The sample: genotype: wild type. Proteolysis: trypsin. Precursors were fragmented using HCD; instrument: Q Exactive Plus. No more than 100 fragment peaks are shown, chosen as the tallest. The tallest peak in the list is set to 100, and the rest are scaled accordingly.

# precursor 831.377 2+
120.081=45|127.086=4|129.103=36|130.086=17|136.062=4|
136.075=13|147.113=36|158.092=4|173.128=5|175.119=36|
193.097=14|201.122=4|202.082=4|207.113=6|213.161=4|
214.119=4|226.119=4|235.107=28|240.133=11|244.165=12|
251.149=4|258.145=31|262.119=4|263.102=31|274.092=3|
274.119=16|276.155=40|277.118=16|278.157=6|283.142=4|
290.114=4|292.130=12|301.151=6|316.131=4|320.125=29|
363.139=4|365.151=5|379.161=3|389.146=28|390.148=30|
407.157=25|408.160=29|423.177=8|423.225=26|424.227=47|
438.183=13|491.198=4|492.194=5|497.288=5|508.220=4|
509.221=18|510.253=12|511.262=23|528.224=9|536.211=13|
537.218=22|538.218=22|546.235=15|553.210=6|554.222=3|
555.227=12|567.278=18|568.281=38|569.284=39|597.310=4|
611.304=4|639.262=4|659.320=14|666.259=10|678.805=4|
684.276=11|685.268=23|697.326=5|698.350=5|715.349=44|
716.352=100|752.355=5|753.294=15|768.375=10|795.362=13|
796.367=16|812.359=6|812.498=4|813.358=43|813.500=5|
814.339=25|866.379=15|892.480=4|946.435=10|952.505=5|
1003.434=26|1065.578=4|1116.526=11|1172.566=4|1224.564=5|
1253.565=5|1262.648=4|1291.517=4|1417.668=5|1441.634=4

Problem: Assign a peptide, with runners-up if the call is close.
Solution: (cam)-YSTHLHLAEDC(cam)MK
Confidence: 0.90

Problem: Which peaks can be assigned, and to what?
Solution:
- 129.103: y1-H2O
- 130.086: y1-NH3
- 136.075: imm Y
- 147.113: y1
- 193.097: a1
- 278.157: y2
- 290.114: b2-H2O
- 438.183: y3
- 528.224: b4-H2O
- 546.235: b4
- 553.210: y4
- 659.320: b5
- 753.294: y6
- 768.375: a6
- 796.367: b6
- 866.379: y7
- 1003.434: y8
- 1116.526: y9
- 1224.564: b10
- 1253.565: y10
- 1441.634: y12

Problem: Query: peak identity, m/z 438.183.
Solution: The peak at m/z 438.183 comes from y3, that is, the last 3 residues (CMK), charge 1+.

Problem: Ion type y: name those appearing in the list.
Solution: y1, y2, y3, y4, y6, y7, y8, y9, y10 and y12.

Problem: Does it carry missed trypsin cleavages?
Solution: Zero.